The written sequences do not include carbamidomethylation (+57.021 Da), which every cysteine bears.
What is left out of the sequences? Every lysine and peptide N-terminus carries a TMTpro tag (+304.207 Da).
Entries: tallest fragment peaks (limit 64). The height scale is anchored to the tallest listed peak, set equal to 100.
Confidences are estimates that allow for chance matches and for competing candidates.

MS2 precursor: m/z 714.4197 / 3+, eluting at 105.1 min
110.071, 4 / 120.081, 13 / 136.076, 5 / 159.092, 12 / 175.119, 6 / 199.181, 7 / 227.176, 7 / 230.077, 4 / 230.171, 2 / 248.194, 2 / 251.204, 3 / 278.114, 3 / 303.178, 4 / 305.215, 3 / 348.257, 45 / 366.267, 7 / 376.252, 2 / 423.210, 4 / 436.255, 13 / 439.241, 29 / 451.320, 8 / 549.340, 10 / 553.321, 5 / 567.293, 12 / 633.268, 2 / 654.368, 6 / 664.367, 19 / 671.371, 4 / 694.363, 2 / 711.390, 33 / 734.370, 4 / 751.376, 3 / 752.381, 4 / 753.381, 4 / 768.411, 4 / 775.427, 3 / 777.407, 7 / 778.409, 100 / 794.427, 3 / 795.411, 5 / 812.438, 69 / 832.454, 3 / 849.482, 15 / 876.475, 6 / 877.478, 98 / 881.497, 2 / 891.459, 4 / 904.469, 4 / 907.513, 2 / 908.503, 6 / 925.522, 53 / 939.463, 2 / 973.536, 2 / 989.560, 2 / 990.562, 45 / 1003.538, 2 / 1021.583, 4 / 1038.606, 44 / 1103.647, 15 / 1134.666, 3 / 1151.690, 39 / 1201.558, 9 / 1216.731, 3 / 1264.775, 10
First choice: MIDNVILLITGTLHQR
Certainty: 99%
Alternative assignments: none found
Precursor mass error: +0.5 ppm | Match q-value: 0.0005 | Taxon: Rattus norvegicus | Observed mass: 2140.237 Da | Peptide ends: one end was not made by the enzyme
Fragment matches:
  778.41 b4
  877.48 b5
  812.44 y7
  925.52 y8
  990.56 b6
  1038.61 y9
  1151.69 y10
  711.39 y6
  664.37 b3
  1103.65 b7
  849.48 a5
  436.26 b1
  1264.78 y11
  549.34 b2
  199.18 IL-CO internal
  227.18 IL internal
  908.50 y8-NH3
  175.12 y1
  654.37 y5
  795.41 y7-NH3
  553.32 y4
  110.07 immonium H
  423.21 y3-NH3
  230.08 DN internal
  303.18 y2
  1021.58 y9-NH3
  1134.67 y10-NH3
  305.22 cleaved tag
  1216.73 b8
  794.43 y7-H2O
  694.36 y6-NH3
  907.51 y8-H2O
  973.54 b6-NH3

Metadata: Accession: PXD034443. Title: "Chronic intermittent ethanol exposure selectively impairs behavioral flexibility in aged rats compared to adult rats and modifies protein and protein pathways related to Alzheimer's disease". The biological source of the sample is Rattus norvegicus. The sample: material: hippocampus; time: young adult (8 weeks old at start); tmt mix: ethanol gavage and water gavage rats; fraction: 11. Proteolysis: trypsin. Analysis was carried out on Q Exactive HF.